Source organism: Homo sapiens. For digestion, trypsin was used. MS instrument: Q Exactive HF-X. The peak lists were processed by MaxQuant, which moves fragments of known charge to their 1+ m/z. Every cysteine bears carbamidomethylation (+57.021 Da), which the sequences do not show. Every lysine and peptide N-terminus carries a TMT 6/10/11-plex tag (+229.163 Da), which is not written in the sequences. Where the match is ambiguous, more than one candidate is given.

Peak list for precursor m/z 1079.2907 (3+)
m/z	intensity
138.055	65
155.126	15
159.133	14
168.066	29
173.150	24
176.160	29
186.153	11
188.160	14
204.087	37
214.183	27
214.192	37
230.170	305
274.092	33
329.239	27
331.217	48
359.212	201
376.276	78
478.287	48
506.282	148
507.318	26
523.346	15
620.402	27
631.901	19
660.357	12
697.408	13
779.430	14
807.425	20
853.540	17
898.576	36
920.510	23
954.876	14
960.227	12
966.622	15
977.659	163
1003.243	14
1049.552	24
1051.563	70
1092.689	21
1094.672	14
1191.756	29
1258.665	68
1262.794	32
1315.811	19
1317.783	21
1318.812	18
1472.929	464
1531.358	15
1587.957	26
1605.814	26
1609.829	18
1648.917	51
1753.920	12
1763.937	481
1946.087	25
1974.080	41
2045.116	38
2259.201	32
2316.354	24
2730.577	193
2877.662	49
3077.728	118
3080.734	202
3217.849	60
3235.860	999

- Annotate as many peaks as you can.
  precursor: 3235.860
b11: 1763.937
y9: 1472.929
cleaved tag: 230.170
b1: 359.212
y18: 2730.577
y4: 977.659
b2: 506.282
y1: 376.276
b10: 1648.917
y19: 2877.662
a1: 331.217
a2: 478.287
b13: 1974.080
b14: 2045.116
y7: 1262.794
b16: 2259.201
y6: 1191.756
y3: 620.402
y2: 507.318
y10: 1587.957
a13: 1946.087
y14: 2316.354
b7: 1049.552
b6: 920.510
y5: 1092.689
b5: 807.425
y7++: 631.901
internal-PLAVDK: 853.540
a5: 779.430
b4: 660.357

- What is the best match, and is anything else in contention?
  EFPGFLENQKDPLAVDKIMK (almost certain)

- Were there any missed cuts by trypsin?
  Missed cleavages: 2; C-terminal to K10 and K17.

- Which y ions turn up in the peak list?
  y1, y2, y3, y4, y5, y6, y7, y9, y10, y14, y18 and y19.